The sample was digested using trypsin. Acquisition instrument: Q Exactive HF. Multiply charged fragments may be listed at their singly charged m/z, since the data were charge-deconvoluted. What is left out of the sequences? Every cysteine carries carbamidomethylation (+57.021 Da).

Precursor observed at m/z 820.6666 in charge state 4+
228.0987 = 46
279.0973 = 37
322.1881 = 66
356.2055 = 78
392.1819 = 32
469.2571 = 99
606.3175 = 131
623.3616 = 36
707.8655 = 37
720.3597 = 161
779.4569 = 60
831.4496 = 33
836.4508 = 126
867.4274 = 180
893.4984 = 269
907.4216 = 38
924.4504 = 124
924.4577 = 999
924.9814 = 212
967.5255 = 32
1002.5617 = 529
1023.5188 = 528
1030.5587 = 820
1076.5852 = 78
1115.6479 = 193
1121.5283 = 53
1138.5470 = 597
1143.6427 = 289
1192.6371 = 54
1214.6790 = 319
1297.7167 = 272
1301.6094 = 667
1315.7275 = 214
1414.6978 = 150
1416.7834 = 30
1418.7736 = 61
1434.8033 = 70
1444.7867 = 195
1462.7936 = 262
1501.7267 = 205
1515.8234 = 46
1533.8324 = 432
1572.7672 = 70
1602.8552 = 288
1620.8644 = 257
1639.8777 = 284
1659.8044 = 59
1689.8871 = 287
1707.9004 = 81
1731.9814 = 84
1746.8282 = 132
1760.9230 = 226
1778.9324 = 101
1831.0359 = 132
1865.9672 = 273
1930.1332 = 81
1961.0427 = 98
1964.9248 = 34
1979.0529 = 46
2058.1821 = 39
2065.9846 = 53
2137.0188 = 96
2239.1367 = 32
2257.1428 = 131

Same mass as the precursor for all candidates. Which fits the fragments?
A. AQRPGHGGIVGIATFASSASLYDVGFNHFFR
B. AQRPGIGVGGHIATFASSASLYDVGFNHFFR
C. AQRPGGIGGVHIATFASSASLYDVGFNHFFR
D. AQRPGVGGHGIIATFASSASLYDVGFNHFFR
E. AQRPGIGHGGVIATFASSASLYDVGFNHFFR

Pick B, AQRPGIGVGGHIATFASSASLYDVGFNHFFR. Matched fragment ions of the b and y series: 30 for A, 33 for B, 31 for C, 30 for D and 31 for E.

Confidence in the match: 0.99
Peak labels: {"y2": 322.1881, "y3": 469.2571, "y4": 606.3175, "y5": 720.3597, "y6": 867.4274, "y7": 924.4504, "y8": 1023.5188, "y9": 1138.5470, "y10": 1301.6094, "y11": 1414.6978, "y12": 1501.7267, "y13": 1572.7672, "y14": 1659.8044, "y15": 1746.8282, "y17": 1964.9248, "y18": 2065.9846, "y19": 2137.0188, "b3": 356.2055, "b6": 623.3616, "b8": 779.4569, "b10": 893.4984, "b11": 1030.5587, "b12": 1143.6427, "b13": 1214.6790, "b14": 1315.7275, "b15": 1462.7936, "b16": 1533.8324, "b17": 1620.8644, "b18": 1707.9004, "b19": 1778.9324, "b20": 1865.9672, "b21": 1979.0529, "b23": 2257.1428, "y7-17": 907.4216, "y9-17": 1121.5283, "b14-18": 1297.7167, "b15-18": 1444.7867, "b16-18": 1515.8234, "b17-18": 1602.8552, "b18-18": 1689.8871, "b19-18": 1760.9230, "b20-17^2": 924.9814, "b21-18": 1961.0427, "b23-18": 2239.1367, "a11": 1002.5617, "a12": 1115.6479, "a15": 1434.8033, "internal YD": 279.0973, "internal LYD": 392.1819}